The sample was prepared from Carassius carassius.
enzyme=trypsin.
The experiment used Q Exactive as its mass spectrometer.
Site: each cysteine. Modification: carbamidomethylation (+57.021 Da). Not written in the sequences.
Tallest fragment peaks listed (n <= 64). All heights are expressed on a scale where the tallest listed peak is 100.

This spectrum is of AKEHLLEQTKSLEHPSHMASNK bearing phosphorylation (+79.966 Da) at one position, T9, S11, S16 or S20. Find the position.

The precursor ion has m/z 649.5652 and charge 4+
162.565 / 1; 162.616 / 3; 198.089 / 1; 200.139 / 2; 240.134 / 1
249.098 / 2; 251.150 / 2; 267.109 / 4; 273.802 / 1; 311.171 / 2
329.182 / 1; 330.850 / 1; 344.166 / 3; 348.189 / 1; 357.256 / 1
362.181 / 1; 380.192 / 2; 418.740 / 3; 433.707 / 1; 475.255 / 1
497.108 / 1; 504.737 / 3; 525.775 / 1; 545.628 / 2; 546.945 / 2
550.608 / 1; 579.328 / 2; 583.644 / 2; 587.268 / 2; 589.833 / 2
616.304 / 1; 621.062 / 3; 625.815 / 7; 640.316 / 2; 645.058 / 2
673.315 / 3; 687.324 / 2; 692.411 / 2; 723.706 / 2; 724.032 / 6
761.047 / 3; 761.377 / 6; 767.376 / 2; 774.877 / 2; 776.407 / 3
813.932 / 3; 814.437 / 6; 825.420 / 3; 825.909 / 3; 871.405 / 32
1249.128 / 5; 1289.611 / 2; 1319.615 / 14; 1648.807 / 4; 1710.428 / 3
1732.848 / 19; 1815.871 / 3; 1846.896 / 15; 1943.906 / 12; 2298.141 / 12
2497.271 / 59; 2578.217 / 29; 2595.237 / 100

Site assignment: S11 (AKEHLLEQTKS(+79.97)LEHPSHMASNK). The assignment to S11 agrees with b9^2+ at 525.775 and b10^2+ at 589.833, while the assignment to T9 does not. A modification at S11 accounts for y9^2+ at 504.737 and y8 at 871.405, whereas one at S16 does not. When tested against y6^2+ at 344.166, y9^2+ at 504.737 and y8 at 871.405, the placement at S11 holds and the placement at S20 does not.

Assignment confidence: highly likely
Ion assignments:
200.139	b2
311.171	b3-18
329.182	b3
344.166	y6^2+
348.189	y3
362.181	int(EHL-18)
380.192	int(EHL)
475.255	b8^2+
504.737	y9^2+
525.775	b9^2+
579.328	b5
589.833	b10^2+
645.058	parent-18^4+
687.324	y6
692.411	b6
774.877	y14-98^2+
813.932	b14-98^2+
871.405	y8
1319.615	y12-98
2298.141	y20-98
2595.237	parent